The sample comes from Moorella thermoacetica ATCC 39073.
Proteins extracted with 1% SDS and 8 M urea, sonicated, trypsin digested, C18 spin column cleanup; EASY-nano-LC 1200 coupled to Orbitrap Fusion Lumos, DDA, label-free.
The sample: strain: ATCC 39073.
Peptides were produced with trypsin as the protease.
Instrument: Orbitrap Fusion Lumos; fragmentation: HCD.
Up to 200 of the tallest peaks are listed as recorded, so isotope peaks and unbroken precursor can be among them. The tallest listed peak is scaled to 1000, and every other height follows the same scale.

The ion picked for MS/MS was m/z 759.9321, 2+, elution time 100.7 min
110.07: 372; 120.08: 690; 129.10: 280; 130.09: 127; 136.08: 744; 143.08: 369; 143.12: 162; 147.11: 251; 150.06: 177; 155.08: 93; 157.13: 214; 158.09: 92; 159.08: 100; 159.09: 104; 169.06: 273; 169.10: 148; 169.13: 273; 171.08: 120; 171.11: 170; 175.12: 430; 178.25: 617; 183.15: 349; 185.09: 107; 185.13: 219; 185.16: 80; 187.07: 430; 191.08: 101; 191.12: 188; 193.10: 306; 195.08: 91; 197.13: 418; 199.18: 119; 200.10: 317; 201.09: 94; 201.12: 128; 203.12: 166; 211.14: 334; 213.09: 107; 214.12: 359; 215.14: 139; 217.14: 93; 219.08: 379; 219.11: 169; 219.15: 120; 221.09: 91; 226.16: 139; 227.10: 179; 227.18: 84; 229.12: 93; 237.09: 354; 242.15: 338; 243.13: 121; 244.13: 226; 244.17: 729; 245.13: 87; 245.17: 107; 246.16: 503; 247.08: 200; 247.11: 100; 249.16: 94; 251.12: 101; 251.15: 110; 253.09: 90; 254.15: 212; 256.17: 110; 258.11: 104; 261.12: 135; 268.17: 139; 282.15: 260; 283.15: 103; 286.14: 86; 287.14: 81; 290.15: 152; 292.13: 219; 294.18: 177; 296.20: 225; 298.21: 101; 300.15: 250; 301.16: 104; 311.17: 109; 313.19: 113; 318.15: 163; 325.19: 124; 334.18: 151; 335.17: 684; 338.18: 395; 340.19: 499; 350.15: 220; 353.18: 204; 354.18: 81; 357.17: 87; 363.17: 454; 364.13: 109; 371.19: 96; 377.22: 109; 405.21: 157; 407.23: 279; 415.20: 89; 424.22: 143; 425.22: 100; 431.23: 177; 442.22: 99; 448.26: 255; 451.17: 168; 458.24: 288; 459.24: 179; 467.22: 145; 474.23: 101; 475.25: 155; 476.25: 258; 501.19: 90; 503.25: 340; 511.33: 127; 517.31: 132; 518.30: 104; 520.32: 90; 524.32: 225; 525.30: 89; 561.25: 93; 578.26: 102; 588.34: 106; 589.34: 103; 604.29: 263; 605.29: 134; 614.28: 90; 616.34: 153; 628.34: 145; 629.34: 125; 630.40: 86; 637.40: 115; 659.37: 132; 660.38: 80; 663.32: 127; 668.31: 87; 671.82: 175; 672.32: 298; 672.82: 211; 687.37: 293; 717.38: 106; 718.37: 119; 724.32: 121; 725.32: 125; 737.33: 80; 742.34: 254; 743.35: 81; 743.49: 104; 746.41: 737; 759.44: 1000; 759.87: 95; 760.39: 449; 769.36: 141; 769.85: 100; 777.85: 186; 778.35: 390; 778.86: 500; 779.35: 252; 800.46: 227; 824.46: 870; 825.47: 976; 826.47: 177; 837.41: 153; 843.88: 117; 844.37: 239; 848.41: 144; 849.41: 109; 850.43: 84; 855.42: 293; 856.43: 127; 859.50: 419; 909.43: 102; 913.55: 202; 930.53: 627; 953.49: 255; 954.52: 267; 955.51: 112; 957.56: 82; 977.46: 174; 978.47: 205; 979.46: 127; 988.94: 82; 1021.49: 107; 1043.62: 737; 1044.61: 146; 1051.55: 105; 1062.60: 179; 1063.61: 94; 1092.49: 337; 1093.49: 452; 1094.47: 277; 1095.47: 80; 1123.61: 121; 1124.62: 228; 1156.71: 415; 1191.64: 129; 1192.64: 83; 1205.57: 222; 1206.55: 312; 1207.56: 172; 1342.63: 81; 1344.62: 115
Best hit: AAGYILALPELYPK (prob. 99%)
Formula: C74H115N15O19
Calculated mass: 1517.8494 Da
Intensity explained: 22%
Stretches of unproven order: P9-E10
Assignments: 136.08 imm Y, 746.41 y(6), 1043.62 y(9), 244.17 y(2), 335.17 a(4), 930.53 y(8), 340.19 int. LPE, 363.17 b(4), 859.50 y(7), 143.08 b(2), 503.25 int. PELY, 200.10 b(3), 458.24 b(5)-H2O, 129.10 y(1)-H2O, 407.23 y(3), 476.25 b(5), 448.26 a(5), 147.11 y(1), 292.13 int. AGY, 459.24 b(5)-H2O M+1, 405.21 int. AGYI, 334.18 int. GYI, 226.16 y(2)-H2O, 130.09 y(1)-NH3, 245.17 y(2) M+1, 298.21 int. ILA, 520.32 y(4)
Likely also present: DMFGLEPVGIPDAR, 2+, precursor 758.88. Ions: 175.12 y(1), 246.16 y(2), 247.08 b(2), 451.17 b(4), 628.34 y(6), 824.46 y(8), 1123.61 y(11)